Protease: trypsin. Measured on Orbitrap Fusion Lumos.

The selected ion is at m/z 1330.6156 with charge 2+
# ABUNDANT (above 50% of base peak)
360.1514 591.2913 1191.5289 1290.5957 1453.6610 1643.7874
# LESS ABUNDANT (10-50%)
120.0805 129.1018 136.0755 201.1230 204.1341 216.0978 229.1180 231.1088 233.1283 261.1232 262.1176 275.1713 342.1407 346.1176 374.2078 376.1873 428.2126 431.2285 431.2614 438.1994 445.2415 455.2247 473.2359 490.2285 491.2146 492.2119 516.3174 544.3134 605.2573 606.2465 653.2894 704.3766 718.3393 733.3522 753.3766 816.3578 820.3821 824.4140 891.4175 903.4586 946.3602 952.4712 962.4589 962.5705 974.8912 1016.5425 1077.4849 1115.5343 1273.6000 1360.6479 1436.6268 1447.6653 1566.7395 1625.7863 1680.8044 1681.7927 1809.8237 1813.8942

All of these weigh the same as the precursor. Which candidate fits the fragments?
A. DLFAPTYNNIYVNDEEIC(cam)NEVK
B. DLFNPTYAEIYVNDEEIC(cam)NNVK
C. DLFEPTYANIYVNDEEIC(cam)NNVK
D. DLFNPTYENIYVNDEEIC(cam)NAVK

D, i.e. DLFNPTYENIYVNDEEIC(cam)NAVK. Matches (b and y ions) = 3 for A, 4 for B, 2 for C and 13 for D.

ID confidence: 0.99
Annotated peaks:
1453.6610: y12+
1191.5289: y10+
591.2913: y5+
1290.5957: y11+
229.1180: b2+
201.1230: a2+
718.3393: internal PTYENI
120.0805: imm. F
962.4589: y8+
605.2573: internal PTYEN
491.2146: internal PTYE
346.1176: internal C(cam)NA
1077.4849: y9+
1566.7395: y13+
1809.8237: y15+
704.3766: y6+
490.2285: b4+
431.2614: y4+
492.2119: internal YVND
129.1018: y1-H2O+
136.0755: imm. Y
1436.6268: y12-NH3+
376.1873: b3+
Likely co-fragmented peptide: SGSQIPYIGLPVSSSAYQAYSDIAGK [z=2] - y2+ 204.1341, y3+ 275.1713, b4+ 360.1514, b5+ 473.2359, b7+ 733.3522, y7+ 753.3766, y8+ 824.4140, b9+ 903.4586, y9+ 952.4712, b10+ 1016.5425, y10+ 1115.5343, y12+ 1273.6000, y14+ 1447.6653, y16+ 1643.7874, y18+ 1813.8942